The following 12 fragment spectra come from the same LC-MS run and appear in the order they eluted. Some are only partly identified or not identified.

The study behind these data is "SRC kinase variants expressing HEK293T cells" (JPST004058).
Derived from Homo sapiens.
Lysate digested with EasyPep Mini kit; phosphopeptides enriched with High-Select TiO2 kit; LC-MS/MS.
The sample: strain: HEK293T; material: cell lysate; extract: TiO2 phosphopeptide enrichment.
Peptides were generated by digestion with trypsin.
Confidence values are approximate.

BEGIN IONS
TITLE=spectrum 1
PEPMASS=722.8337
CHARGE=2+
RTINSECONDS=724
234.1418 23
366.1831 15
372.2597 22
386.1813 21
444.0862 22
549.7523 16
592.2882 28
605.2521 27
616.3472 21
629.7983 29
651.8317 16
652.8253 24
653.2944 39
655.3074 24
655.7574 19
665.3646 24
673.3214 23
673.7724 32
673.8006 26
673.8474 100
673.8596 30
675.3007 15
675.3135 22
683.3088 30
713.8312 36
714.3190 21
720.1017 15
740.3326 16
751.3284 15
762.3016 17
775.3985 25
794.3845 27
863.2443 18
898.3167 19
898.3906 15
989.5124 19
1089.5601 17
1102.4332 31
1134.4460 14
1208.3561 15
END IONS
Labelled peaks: 673.85 (precursor-H3PO4(2+)); 713.83 (precursor-H2O(2+)); 714.32 (precursor-NH3(2+)); 740.33 (y6); 898.39 (y8); 1089.56 (y11-H3PO4); 1102.43 (b10)
Suggested sequence: KETTSGTS[Phospho]TEPVK - 40%; or KETTSGTST[Phospho]EPVK - 15%; or KETTSGT[Phospho]STEPVK - 10%; or KETTS[Phospho]GTSTEPVK - 10%; or none of these - 25%
The doubt is over which residue is modified.

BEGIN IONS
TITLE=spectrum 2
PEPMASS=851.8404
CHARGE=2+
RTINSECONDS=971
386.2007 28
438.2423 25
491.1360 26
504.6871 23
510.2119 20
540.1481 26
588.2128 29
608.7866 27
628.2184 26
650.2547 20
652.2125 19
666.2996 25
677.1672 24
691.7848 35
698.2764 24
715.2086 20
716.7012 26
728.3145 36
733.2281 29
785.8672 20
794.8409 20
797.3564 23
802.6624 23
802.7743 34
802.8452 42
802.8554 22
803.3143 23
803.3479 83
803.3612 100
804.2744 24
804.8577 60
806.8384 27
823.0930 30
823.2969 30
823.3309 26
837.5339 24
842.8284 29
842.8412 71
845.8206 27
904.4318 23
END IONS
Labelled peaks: 510.21 (y4); 666.30 (y5); 677.17 (b6-H2O); 802.85 (precursor-H3PO4(2+)); 842.83 (precursor-H2O(2+)); 904.43 (y8-NH3)
Suggested sequence: SGC[Carbamidomethyl]C[Carbamidomethyl]DDSALARS[Phospho]PAR - 45%; or S[Phospho]GC[Carbamidomethyl]C[Carbamidomethyl]DDSALARSPAR - 10%; or SGC[Carbamidomethyl]C[Carbamidomethyl]DDS[Phospho]ALARSPAR - 5%; or none of these - 40%
The doubt is over which residue is modified.

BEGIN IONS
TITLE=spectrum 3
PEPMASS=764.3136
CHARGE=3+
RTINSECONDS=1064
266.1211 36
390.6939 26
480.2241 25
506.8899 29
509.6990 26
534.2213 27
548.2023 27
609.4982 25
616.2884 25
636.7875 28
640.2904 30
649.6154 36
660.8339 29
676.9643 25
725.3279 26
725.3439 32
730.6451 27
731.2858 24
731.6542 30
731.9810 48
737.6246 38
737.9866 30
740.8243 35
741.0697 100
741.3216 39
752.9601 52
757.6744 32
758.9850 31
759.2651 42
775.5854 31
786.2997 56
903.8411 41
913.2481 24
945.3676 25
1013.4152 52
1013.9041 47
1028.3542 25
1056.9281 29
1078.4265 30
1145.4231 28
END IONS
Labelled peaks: 266.12 (b2); 534.22 (b4); 731.65 (precursor-H3PO4(3+)); 786.30 (b6); 1013.42 (y15(2+))
Suggested sequence: HQHMHDRDDLY[Phospho]AEQMER - 60%; or none of these - 40%

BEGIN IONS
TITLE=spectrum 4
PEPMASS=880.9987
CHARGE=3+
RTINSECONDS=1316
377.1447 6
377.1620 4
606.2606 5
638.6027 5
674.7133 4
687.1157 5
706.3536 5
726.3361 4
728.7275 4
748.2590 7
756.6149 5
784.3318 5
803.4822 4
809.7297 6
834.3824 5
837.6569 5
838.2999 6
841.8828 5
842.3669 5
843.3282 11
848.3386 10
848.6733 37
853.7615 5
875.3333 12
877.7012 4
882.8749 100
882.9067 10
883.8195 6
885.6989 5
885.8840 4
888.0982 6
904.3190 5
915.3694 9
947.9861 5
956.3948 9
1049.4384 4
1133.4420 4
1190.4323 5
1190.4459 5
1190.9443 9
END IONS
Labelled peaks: 377.14 (b3); 848.34 (precursor-H3PO4(3+)); 875.33 (precursor-NH3(3+)); 956.39 (y14(2+)); 1049.44 (y16(2+)); 1190.43 (y18(2+)); 1190.94 (y18(2+) 13C)
Suggested sequence: FNDS[Phospho]EGDDTEETEDY[Phospho]RQFRK - 55%; or none of these - 45%

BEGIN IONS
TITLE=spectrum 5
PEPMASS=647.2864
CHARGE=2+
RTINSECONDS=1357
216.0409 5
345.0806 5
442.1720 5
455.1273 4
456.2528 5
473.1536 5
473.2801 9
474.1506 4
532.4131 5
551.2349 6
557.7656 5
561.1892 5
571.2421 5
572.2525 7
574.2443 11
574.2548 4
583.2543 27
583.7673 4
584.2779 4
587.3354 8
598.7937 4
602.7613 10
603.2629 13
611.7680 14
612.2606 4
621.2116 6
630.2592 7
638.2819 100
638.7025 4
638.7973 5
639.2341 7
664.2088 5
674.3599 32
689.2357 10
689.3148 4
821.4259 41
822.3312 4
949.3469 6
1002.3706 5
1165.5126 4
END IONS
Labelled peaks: 216.04 (immonium Y(ph)); 455.13 (b4-H2O); 456.25 (y4-NH3); 473.28 (y4); 574.25 (y9-H2O(2+)); 583.25 (y9(2+)); 587.34 (y5); 602.76 (y10-H2O(2+)); 603.26 (y10-NH3(2+)); 611.77 (y10(2+)); 638.28 (precursor-H2O(2+)); 674.36 (y6); 689.24 (b6-H2O); 821.43 (y7); 949.35 (b8); 1002.37 (b9-H2O); 1165.51 (y9)
Suggested sequence: AGTY[Phospho]FSNQAVR - 99%
Molecular formula: C53H81N16O20P | Matched intensity: 71% | Protein's organism: Homo sapiens | Order not fixed by the main ion series: T3-Y4, A9-R11

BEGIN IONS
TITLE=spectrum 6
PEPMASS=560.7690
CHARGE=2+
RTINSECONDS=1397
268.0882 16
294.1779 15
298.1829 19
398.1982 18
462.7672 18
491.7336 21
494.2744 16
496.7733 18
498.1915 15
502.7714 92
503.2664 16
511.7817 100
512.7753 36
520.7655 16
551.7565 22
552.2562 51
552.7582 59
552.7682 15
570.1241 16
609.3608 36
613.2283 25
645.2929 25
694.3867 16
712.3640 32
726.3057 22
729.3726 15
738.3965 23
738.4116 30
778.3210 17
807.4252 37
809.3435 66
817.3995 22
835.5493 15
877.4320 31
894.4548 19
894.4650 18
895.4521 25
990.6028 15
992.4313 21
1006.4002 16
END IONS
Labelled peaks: 294.18 (y2); 511.78 (precursor-H3PO4(2+)); 551.76 (precursor-H2O(2+)); 552.26 (precursor-NH3(2+)); 552.76 (precursor-NH3(2+) 13C); 609.36 (y5); 613.23 (b5); 726.31 (b6); 729.37 (b7-H3PO4); 738.40 (y6); 807.43 (y7-H3PO4); 809.34 (b7-H2O); 894.45 (y8-H3PO4); 992.43 (y8)
Suggested sequence: KSS[Phospho]ETLTFK - 60%; or KS[Phospho]SETLTFK - 35%
The doubt is over which residue is modified.
Protein's organism: Homo sapiens

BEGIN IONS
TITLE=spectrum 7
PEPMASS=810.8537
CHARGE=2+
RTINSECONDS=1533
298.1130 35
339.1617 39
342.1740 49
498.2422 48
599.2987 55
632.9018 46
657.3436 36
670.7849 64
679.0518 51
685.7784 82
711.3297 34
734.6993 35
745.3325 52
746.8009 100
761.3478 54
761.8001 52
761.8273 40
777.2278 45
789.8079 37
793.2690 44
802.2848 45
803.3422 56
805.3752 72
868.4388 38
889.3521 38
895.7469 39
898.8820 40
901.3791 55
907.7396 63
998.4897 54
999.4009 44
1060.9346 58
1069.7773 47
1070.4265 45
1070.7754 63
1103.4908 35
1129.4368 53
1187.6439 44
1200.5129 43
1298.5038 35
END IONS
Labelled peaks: 746.80 (y12(2+)); 1200.51 (y10-NH3); 1298.50 (b10-H2O)
Suggested sequence: KC[Carbamidomethyl]DEY[Phospho]IEALNTGK - 60%; or none of these - 40%

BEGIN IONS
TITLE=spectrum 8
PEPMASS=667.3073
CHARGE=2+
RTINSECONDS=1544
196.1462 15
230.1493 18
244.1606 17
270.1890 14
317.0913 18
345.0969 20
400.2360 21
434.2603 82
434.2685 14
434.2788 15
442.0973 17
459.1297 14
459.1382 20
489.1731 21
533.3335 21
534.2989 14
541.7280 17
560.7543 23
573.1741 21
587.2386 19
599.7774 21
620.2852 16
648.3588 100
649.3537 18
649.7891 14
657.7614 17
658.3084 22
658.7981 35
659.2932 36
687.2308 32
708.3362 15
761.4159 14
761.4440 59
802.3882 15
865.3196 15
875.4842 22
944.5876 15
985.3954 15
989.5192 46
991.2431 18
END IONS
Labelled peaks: 230.15 (y2-H2O); 317.09 (a2); 434.26 (y4); 442.10 (b3-NH3); 459.13 (b3); 533.33 (y5); 573.17 (b4); 648.36 (y6); 658.31 (precursor-H2O(2+)); 658.80 (precursor-NH3(2+)); 761.44 (y7); 875.48 (y8); 989.52 (y9)
Suggested sequence: TY[Phospho]NNLDVSVTK - 90%; or T[Phospho]YNNLDVSVTK - 5%
The doubt is over which residue is modified.
Molecular formula: C54H89N14O23P | Matched intensity: 49% | Protein's organism: Homo sapiens | Order not fixed by the main ion series: T1-Y2, S8-K11

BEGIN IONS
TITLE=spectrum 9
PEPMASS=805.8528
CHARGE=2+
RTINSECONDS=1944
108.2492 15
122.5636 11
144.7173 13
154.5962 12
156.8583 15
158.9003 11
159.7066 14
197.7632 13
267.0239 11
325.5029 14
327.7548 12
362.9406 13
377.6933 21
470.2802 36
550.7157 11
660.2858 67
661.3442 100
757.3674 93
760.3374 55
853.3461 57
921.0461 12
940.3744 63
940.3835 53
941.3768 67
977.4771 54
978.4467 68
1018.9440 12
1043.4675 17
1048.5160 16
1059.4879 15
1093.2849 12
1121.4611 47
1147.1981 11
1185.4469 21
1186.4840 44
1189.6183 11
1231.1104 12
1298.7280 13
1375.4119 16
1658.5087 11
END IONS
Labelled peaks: 853.35 (y7); 940.38 (y8); 978.45 (b9); 1059.49 (b10-H2O)
Suggested sequence: VDLVDESGYVSGY[Phospho]K - 30%; or VDLVDESGY[Phospho]VSGYK - 25%; or none of these - 45%
The doubt is over which residue is modified.

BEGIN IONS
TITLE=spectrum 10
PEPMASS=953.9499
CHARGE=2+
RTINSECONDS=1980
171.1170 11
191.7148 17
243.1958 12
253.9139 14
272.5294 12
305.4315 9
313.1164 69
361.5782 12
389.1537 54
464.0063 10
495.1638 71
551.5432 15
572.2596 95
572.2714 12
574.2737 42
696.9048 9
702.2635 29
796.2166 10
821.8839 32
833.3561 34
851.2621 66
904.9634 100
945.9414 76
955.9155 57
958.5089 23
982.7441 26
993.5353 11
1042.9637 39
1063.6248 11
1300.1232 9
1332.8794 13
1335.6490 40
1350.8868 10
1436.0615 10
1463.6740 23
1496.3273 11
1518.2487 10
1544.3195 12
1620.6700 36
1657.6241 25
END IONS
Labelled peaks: 313.12 (b3-H2O); 572.27 (b5); 904.96 (precursor-H3PO4(2+)); 1335.65 (y11); 1463.67 (y12)
Suggested sequence: NESLQPSLQS[Phospho]PQTELR - 45%; or NESLQPS[Phospho]LQSPQTELR - 10%; or none of these - 45%
The doubt is over which residue is modified.

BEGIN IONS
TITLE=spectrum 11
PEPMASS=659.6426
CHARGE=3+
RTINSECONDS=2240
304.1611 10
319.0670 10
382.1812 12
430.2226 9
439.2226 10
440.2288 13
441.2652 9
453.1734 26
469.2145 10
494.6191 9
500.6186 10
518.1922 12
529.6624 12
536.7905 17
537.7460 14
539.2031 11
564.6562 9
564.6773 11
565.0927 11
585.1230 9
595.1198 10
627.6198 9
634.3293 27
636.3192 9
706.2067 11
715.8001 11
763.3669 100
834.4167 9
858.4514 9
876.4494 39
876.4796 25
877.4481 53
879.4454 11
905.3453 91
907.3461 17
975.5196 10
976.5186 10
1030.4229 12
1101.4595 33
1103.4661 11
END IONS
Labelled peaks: 453.17 (b7(2+)); 518.19 (IEC[Carbamidomethyl]D internal); 536.79 (y9(2+)); 634.33 (y5); 763.37 (y6); 876.45 (y7); 905.35 (b7); 975.52 (y8); 976.52 (y8 13C); 1101.46 (b9)
Suggested sequence: AKFEEY[Phospho]GPVIEC[Carbamidomethyl]DIVK - 90%
Molecular formula: C86H134N19O30PS | Matched intensity: 49% | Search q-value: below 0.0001 | Order not fixed by the main ion series: A1-G7, C12-K16

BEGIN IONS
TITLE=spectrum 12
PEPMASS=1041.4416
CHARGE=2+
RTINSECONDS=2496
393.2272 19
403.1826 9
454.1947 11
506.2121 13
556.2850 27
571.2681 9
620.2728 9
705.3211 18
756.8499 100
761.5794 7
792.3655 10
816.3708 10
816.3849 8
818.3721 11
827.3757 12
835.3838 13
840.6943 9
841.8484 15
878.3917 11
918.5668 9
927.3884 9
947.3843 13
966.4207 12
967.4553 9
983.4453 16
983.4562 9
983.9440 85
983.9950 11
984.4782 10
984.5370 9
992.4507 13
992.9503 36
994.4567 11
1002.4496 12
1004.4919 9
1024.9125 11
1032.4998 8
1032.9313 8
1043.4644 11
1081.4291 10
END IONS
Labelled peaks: 393.23 (y3); 403.18 (b4); 556.29 (y4); 756.85 (y13(2+)); 816.37 (y6); 878.39 (y16-H3PO4(2+)); 927.39 (y16(2+)); 983.45 (b10-H3PO4); 992.45 (precursor-H3PO4(2+)); 1032.93 (precursor-NH3(2+)); 1081.43 (b10)
Suggested sequence: DLSSS[Phospho]PPGPYGQEMYAFR - 80%; or none of these - 20%